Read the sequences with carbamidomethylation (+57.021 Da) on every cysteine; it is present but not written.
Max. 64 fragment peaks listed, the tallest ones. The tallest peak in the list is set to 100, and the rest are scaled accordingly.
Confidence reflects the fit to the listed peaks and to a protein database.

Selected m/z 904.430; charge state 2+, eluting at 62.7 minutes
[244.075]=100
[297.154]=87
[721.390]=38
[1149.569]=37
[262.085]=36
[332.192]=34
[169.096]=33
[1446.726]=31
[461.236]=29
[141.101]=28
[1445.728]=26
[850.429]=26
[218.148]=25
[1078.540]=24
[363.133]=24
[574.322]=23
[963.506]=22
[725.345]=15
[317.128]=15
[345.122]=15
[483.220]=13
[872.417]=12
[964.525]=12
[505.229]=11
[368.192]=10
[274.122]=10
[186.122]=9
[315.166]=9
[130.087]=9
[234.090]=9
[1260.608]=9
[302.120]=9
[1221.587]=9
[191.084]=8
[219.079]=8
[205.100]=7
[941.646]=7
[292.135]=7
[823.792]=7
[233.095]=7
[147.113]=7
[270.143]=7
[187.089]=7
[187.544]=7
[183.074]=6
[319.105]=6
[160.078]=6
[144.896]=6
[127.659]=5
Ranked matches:
  [+43.0058]-SMTPAQADLEFLENAK, 0.99
Elemental formula: C77H122N20O28S | Theoretical neutral mass: 1806.8458 Da | Intensity explained: 81% | Protein: Protein 4.1 (EPB41, P11171) | Residues: 376-391 | Protein's organism: Homo sapiens | Order not shown by the fragments: S1-M2, P4-Q6
Fragment assignments:
[244.075]=100 b2-H2O
[297.154]=87 internal PAQ
[721.390]=38 y6
[1149.569]=37 y10
[262.085]=36 b2
[332.192]=34 y3
[169.096]=33 internal PA
[1446.726]=31 y13 isotope
[461.236]=29 y4
[141.101]=28 internal PA-CO
[1445.728]=26 y13
[850.429]=26 y7
[218.148]=25 y2
[1078.540]=24 y9
[363.133]=24 b3
[574.322]=23 y5
[963.506]=22 y8
[725.345]=15 ?
[317.128]=15 ?
[345.122]=15 b3-H2O
[483.220]=13 internal PAQAD
[872.417]=12 ?
[964.525]=12 ?
[505.229]=11 internal DLEF
[368.192]=10 internal PAQA
[274.122]=10 ?
[186.122]=9 ?
[315.166]=9 y3-NH3
[130.087]=9 y1-NH3
[234.090]=9 a2
[1260.608]=9 y11-NH3
[302.120]=9 ?
[1221.587]=9 ?
[191.084]=8 ?
[219.079]=8 ?
[205.100]=7 internal MT-CO
[941.646]=7 ?
[292.135]=7 ?
[823.792]=7 ?
[233.095]=7 internal MT
[147.113]=7 y1
[270.143]=7 internal TPA
[187.089]=7 ?
[187.544]=7 ?
[183.074]=6 ?
[319.105]=6 ?
[160.078]=6 ?
[144.896]=6 ?
[127.659]=5 ?

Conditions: The specimen is from Homo sapiens. Conditions of this sample: material: lung tissue; clinical group: adjacent non-tumor lung; method: label-free LC-MS/MS, Q Exactive, basic reversed-phase fractionation; fraction: bRPLC fraction 12. The proteins were cleaved with trypsin. The fragmentation method was HCD.